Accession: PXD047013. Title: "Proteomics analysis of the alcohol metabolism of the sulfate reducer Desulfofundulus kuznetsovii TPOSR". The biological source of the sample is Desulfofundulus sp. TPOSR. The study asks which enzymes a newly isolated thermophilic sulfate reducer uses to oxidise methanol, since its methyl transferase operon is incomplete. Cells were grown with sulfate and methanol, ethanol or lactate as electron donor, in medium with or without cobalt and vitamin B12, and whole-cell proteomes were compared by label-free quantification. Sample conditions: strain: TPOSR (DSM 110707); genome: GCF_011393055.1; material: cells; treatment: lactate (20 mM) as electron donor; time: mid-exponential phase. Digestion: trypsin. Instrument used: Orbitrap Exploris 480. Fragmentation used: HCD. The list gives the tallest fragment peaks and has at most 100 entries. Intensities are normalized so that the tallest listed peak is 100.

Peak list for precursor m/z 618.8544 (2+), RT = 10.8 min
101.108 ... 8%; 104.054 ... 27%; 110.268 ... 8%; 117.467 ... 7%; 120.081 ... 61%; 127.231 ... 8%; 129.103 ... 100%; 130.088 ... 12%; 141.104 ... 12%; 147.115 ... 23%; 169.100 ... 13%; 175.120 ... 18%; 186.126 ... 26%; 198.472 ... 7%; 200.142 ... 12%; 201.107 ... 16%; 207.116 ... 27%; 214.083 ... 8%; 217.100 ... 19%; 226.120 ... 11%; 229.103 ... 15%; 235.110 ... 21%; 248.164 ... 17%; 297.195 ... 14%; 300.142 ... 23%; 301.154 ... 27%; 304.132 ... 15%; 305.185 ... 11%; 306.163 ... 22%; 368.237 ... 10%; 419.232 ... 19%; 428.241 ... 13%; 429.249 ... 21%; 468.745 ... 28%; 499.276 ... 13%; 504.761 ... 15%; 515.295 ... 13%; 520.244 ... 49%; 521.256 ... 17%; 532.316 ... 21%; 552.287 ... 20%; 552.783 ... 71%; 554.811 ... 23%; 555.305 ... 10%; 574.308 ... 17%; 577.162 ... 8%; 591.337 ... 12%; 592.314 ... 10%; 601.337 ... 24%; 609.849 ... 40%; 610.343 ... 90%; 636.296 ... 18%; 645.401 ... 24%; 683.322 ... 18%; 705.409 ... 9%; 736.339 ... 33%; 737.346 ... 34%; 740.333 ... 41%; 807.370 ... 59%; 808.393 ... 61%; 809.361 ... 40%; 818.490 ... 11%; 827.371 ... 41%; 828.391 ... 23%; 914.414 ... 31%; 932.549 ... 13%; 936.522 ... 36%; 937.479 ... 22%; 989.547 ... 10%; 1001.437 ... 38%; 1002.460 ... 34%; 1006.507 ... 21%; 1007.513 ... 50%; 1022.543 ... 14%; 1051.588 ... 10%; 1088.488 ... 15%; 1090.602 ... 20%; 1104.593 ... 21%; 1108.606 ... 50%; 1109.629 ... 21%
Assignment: KGDKYILNGTK (99%)
PTMs: none; Error: +5.5 ppm; Intensity explained: 32%; Precursor neutral mass: 1235.694 Da; Residues the ladder does not order: none
Marked peaks: 129.10: y1-H2O, 610.34: precursor-NH3^2+, 1108.61: y10, 609.85: precursor-H2O^2+, 301.15: b3, 186.13: b2, 645.40: y6, 554.81: y10^2+, 147.12: y1, 429.25: b4, 532.32: y5, 1090.60: b10, 419.23: y4, 574.31: b5-H2O, 248.16: y2, 169.10: b2-NH3, 515.30: y5-NH3, 130.09: y1-NH3, 818.49: b7, 305.19: y3, 1051.59: y9, 989.55: b9, 592.31: b5, 705.41: b6, 101.11: a1